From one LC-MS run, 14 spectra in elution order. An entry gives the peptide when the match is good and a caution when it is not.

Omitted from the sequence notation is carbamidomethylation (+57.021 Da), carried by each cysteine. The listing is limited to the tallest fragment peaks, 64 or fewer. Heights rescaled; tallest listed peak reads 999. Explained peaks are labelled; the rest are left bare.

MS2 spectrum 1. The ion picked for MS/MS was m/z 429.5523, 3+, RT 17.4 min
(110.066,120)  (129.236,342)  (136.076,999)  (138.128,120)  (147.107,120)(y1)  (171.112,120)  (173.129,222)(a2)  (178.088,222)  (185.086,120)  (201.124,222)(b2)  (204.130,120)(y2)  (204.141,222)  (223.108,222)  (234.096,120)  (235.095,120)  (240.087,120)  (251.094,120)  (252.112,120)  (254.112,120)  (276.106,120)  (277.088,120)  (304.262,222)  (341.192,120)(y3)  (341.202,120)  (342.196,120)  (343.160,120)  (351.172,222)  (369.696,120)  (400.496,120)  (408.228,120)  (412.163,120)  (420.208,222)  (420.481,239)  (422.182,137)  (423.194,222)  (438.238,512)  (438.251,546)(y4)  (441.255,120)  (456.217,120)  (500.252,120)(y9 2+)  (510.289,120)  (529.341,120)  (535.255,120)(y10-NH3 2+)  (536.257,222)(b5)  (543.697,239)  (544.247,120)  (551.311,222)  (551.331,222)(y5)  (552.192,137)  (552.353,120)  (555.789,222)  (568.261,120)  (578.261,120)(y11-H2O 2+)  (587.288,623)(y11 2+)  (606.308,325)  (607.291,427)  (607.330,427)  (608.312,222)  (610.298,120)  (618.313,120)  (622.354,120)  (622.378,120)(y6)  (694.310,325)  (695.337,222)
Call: ISSTM[Oxidation]EALPHGK
Reliability: almost certain
Backbone bonds with an ion: 10 of 11

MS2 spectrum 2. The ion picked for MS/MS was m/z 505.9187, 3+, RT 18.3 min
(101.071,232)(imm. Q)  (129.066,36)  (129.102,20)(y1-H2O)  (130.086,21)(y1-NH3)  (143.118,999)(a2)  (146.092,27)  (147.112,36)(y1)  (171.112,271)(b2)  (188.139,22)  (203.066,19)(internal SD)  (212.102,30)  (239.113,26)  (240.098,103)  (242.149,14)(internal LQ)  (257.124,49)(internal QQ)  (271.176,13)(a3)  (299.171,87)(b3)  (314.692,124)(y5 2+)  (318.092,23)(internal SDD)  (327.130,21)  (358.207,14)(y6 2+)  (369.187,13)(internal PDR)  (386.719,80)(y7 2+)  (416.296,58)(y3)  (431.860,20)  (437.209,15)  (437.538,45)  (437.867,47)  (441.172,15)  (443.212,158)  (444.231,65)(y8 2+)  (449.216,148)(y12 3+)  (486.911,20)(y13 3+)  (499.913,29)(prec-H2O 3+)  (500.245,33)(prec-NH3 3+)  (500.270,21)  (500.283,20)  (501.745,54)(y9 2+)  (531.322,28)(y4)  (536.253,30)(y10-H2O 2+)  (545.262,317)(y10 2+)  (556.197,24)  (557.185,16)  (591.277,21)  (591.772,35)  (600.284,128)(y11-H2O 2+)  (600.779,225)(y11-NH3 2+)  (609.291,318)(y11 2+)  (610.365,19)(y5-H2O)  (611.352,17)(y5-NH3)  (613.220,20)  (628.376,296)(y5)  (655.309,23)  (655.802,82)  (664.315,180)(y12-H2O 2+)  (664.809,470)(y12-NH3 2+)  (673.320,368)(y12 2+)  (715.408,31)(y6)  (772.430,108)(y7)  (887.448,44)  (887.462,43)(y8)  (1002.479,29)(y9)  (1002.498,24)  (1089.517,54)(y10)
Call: GLQQSDDGSPDRLK
Reliability: almost certain
Backbone bonds with an ion: 12 of 13

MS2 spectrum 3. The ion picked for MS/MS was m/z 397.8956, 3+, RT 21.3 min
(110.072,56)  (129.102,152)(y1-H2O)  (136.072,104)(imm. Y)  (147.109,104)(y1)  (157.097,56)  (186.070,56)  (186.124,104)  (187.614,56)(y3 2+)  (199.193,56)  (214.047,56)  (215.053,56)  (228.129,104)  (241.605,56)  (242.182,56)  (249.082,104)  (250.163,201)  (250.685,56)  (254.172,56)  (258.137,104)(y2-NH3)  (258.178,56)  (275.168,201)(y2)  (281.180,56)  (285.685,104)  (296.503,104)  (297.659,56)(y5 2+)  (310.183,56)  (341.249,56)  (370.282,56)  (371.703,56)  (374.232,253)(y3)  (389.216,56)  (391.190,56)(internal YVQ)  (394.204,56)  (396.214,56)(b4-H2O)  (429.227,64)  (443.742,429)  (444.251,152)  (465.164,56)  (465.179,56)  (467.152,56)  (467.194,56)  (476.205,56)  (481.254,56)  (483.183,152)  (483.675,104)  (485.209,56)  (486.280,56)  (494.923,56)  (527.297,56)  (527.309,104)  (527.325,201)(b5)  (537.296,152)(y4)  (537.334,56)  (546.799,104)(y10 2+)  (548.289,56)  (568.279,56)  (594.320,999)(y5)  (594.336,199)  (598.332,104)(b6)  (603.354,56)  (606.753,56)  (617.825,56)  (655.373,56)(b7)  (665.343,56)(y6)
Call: VKGELAGYVQK
Reliability: almost certain
Backbone bonds with an ion: 7 of 10

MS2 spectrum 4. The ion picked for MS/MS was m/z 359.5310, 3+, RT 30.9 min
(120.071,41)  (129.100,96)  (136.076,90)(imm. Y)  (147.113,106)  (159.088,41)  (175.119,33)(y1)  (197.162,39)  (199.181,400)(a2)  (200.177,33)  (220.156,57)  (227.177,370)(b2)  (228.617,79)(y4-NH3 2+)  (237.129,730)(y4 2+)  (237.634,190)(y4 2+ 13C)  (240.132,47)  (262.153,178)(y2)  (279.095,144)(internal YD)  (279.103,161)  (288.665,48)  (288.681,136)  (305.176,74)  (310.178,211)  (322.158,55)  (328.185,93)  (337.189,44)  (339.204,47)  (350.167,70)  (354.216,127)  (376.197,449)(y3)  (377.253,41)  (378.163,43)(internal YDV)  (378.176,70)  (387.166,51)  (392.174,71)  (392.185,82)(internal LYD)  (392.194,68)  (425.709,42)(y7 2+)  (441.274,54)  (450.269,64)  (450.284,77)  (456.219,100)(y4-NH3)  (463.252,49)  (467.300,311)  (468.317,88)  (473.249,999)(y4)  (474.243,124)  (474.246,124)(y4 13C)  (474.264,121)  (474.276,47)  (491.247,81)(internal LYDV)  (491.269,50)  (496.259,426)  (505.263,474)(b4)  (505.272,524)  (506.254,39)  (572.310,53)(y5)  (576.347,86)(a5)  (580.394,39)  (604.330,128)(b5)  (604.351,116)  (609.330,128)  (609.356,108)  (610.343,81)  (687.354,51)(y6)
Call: LLYDVPNSR
Reliability: almost certain
Backbone bonds with an ion: 7 of 8

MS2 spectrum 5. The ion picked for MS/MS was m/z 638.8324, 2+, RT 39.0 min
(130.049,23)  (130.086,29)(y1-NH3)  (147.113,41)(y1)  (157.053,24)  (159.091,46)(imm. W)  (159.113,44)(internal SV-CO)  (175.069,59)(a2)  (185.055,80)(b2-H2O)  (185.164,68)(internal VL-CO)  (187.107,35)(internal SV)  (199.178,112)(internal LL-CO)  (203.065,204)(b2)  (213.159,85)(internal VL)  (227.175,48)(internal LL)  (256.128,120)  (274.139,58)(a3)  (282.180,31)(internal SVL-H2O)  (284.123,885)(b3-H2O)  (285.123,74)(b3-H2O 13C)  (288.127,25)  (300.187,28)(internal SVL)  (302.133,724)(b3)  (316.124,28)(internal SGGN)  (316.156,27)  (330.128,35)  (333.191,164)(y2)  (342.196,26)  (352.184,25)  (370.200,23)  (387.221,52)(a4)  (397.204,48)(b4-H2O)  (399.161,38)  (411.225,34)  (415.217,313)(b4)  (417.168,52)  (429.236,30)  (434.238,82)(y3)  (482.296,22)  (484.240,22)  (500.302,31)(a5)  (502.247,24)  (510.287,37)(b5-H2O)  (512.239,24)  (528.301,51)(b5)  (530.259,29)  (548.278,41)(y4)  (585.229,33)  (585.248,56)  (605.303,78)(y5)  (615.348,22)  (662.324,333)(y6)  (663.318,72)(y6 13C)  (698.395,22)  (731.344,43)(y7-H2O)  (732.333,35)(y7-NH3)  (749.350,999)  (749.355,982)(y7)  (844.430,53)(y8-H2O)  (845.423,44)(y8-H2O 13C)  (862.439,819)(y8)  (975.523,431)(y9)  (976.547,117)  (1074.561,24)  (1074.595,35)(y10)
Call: DSVLLSGGNTWK
Reliability: almost certain
Backbone bonds with an ion: 10 of 11

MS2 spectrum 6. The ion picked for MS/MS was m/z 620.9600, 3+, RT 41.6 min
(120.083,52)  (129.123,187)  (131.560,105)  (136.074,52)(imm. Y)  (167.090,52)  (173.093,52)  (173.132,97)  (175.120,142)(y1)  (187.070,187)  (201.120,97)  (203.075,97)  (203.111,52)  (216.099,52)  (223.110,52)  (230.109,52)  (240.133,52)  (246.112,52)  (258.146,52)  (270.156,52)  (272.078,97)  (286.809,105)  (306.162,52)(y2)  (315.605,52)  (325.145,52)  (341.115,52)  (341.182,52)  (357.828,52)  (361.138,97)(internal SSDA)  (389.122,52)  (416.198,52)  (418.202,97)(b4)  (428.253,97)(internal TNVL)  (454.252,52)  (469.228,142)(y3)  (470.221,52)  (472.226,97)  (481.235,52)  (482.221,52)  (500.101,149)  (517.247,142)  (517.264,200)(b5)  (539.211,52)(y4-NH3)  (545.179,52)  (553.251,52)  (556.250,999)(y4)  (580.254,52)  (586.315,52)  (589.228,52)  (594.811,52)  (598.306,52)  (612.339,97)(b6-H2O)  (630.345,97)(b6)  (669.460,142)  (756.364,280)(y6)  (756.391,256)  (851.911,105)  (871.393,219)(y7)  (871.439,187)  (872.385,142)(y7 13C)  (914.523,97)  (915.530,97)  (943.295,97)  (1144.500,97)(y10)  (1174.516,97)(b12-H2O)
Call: TTTNVLSSDADSISYMR
Reliability: almost certain
Backbone bonds with an ion: 10 of 16

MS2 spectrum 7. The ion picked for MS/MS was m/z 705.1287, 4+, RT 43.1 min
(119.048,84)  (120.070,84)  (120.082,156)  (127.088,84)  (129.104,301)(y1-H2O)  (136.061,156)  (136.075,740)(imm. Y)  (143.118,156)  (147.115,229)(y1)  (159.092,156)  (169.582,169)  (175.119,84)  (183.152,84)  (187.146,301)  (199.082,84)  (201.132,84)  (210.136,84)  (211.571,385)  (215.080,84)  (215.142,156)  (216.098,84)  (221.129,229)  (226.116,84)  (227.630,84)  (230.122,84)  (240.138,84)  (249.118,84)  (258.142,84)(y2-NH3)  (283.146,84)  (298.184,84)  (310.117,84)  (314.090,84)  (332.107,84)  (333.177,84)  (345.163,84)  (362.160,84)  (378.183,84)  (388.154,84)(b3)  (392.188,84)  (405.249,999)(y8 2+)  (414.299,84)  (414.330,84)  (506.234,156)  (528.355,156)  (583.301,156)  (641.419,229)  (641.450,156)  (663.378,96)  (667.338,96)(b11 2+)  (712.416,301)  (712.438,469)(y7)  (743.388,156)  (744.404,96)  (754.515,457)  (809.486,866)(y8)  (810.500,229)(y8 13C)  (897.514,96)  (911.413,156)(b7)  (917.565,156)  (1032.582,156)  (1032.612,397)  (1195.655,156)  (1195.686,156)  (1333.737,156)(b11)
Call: NCIHEKEPLLVSTYPGGLPPALGVQK
Reliability: about even

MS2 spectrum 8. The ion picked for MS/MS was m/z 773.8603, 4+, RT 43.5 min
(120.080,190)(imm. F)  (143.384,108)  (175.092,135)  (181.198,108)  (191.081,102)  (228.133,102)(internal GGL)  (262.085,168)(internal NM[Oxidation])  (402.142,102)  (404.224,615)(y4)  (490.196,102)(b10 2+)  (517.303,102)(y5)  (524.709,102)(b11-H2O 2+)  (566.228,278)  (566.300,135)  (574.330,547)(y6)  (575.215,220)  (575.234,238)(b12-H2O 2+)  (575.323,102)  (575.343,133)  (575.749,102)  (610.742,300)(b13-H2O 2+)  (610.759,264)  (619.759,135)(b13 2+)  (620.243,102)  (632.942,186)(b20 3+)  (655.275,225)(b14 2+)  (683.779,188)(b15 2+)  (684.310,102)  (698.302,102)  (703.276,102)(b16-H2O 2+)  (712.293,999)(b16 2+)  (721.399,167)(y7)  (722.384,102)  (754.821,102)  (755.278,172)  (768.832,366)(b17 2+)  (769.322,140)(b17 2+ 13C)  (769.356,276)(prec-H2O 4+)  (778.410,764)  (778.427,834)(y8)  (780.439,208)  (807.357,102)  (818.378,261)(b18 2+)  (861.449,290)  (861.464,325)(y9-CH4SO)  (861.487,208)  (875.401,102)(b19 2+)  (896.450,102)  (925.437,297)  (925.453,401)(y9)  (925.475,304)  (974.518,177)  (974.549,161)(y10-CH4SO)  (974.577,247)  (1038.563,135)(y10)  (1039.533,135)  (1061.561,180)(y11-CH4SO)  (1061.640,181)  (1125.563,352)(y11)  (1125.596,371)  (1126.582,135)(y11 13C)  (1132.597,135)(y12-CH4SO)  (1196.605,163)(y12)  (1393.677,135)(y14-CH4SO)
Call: DSDGHGTHTASTAAGGLVNM[Oxidation]ASLM[Oxidation]GFGLGTAR
Reliability: almost certain
Backbone bonds with an ion: 17 of 31

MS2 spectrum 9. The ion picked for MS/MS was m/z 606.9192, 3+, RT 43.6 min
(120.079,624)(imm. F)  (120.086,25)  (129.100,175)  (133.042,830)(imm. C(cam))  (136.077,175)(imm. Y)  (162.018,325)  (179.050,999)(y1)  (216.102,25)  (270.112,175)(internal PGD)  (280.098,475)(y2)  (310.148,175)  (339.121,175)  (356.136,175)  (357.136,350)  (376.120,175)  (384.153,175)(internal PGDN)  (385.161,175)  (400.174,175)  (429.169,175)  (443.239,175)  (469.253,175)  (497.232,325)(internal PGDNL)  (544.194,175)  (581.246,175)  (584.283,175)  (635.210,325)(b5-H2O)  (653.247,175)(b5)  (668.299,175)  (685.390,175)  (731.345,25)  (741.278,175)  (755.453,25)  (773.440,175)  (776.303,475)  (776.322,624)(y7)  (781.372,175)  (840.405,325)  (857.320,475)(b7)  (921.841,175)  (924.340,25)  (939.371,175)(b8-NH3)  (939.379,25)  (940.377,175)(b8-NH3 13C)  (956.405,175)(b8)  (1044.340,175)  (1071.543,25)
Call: NYCSQFGVSPGDNLTC
Reliability: highly likely
Backbone bonds with an ion: 6 of 15
Taxon: Vitis vinifera

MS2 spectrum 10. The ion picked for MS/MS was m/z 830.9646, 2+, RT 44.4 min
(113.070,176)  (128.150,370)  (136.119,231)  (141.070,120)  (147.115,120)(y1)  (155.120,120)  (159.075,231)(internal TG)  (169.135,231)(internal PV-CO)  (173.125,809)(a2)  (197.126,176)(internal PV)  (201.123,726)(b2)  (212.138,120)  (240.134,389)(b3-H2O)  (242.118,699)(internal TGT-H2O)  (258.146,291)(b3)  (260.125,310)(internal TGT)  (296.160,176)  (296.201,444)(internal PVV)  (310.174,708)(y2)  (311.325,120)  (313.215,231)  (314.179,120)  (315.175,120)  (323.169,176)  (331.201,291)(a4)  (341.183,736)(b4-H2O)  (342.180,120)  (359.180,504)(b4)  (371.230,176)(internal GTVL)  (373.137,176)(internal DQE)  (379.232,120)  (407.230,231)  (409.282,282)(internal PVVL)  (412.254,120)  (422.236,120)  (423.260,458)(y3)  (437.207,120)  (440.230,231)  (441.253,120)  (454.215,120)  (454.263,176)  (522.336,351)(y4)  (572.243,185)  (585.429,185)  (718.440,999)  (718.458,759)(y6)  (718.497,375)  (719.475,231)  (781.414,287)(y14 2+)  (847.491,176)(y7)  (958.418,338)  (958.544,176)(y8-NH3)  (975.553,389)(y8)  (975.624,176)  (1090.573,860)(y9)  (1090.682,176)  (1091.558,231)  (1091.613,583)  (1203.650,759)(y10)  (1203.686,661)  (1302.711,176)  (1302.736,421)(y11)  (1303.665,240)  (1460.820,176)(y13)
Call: VTGTVLDQEPVVLYK
Reliability: almost certain
Backbone bonds with an ion: 13 of 14

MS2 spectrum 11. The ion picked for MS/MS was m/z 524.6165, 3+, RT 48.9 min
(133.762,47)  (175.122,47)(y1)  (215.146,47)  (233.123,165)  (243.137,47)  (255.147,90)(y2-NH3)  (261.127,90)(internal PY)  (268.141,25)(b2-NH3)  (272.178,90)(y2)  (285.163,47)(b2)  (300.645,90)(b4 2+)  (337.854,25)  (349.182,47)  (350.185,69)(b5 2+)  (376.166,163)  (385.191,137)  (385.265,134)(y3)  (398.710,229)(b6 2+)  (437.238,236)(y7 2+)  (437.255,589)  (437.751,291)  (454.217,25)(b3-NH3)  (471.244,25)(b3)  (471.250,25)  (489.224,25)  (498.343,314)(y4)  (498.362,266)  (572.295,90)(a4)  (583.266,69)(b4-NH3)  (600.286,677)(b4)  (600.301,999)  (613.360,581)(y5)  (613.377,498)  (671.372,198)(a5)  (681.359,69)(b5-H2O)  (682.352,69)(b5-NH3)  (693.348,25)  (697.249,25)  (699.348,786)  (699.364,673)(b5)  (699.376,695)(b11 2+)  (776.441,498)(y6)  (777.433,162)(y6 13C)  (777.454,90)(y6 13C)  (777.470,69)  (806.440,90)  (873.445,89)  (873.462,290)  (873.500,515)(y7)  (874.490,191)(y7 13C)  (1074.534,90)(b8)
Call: QRWEVPYDLLPR
Reliability: almost certain
Backbone bonds with an ion: 10 of 11

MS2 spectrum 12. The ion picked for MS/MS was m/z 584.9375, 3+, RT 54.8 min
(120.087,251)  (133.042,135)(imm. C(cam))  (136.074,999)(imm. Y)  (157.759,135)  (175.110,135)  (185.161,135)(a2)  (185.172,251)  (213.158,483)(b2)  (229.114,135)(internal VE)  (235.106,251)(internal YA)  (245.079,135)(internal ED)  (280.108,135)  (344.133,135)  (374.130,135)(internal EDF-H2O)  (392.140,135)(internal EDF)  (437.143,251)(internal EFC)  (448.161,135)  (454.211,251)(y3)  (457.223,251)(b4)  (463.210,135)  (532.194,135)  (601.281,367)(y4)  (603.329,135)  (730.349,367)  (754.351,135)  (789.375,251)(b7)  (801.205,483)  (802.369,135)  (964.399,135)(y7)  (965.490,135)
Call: IVEDFANYAEFCFK
Reliability: highly likely
Backbone bonds with an ion: 5 of 13

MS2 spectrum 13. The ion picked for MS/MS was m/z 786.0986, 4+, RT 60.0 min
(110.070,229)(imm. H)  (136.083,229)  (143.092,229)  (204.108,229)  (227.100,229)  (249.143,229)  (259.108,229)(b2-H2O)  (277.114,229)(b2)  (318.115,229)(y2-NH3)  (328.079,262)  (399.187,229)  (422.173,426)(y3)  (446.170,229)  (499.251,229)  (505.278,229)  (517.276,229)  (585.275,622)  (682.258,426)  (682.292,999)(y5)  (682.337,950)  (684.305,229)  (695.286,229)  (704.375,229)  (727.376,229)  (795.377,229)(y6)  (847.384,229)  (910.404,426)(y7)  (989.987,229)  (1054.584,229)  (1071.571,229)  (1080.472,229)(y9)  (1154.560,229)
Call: EFECPDDVYVLDHAEEIGIDLPYSCR
Reliability: about even

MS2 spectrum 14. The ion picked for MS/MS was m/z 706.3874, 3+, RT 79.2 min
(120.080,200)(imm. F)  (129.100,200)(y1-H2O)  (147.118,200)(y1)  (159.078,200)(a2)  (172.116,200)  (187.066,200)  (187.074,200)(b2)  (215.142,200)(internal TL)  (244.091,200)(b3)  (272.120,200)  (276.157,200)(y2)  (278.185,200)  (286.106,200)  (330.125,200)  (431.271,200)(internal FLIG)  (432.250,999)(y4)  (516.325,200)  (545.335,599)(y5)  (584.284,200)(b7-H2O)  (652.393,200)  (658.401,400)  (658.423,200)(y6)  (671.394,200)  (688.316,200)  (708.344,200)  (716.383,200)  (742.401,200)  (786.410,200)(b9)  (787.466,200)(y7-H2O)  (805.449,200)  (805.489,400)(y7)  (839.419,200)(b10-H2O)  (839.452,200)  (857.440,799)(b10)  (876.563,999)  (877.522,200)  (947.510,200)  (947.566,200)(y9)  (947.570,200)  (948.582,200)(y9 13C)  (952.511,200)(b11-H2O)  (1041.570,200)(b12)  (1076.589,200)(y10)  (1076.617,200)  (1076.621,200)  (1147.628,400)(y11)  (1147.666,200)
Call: DAGSGTLLAALAEAAFLIGVEK
Reliability: almost certain
Backbone bonds with an ion: 13 of 21

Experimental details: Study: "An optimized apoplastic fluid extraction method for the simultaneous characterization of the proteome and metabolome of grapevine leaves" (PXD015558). The biological source of the sample is Vitis vinifera. The sample: material: leaf apoplastic fluid; extract: apoplastic proteins, methanol/ammonium acetate precipitated, in-gel trypsin digest. Proteolysis was carried out with trypsin. Run on TripleTOF 6600.